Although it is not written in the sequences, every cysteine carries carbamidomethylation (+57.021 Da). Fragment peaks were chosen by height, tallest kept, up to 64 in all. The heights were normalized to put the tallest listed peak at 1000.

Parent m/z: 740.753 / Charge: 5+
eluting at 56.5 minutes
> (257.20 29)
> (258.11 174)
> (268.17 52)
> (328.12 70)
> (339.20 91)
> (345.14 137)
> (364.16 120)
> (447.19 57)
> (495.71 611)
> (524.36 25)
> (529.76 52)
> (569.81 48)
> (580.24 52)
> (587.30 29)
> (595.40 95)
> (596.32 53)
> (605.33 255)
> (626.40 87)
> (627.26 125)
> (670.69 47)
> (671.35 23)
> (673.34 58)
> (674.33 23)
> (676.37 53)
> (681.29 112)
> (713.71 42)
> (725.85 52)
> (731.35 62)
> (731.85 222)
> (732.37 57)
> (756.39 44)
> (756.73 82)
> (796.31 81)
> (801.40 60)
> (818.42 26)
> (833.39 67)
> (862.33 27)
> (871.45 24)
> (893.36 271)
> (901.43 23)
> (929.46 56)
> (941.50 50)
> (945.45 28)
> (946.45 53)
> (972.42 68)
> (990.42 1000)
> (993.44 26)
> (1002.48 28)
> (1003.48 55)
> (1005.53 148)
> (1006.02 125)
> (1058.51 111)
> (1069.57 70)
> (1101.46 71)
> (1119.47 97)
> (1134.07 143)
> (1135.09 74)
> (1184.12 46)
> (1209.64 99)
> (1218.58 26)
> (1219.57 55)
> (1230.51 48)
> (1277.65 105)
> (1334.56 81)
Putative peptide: KKPGLAPSEETAPQPHAAAQQEVSQEPPDTTDGCK
Assignment confidence: 0.99
Modified residues: only the fixed ones
Formula: C155H247N45O58S
Matched intensity: 71%
Bond coverage: 18 of 34
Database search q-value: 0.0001
Protein's organism: Mus musculus
Stretches of unproven order: P3-L5, P7-T11, P13-A19, T31-D32, G33-K35
Annotated peaks:
364.16 y3
580.24 y5
681.29 y6
796.31 y7
893.36 y8
447.19 y8++
990.42 y9
495.71 y9++
1119.47 y10
1334.56 y12
257.20 b2
524.36 b5
595.40 b6
569.81 b11++
1209.64 b12
605.33 b12++
941.50 b19++
1005.53 b20++
670.69 b20+++
1069.57 b21++
1134.07 b22++
756.39 b22+++
818.42 b24+++
972.42 y9-H2O
1101.46 y10-H2O
1230.51 y11-NH3
596.32 b12-H2O++
258.11 int QE
268.17 int PGL
339.20 int PGLA
345.14 int SQE
627.26 int PPDTTD
756.73 b22+++ isotope

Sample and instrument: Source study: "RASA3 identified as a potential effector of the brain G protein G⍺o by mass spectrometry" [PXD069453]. The sample analysed here came from Mus musculus. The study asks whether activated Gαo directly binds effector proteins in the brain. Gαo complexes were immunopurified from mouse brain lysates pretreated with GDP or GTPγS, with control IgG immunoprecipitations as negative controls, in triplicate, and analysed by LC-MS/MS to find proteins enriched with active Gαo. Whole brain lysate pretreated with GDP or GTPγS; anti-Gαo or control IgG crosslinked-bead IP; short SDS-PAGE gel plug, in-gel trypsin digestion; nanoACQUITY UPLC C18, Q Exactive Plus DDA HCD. Sample details: material: whole brain lysate immunoprecipitate; treatment: anti-Gαo IP, GDP; dose: 100 µM nucleotide; extract: gel plug in-gel tryptic digest. enzyme=trypsin. Source instrument: Q Exactive Plus.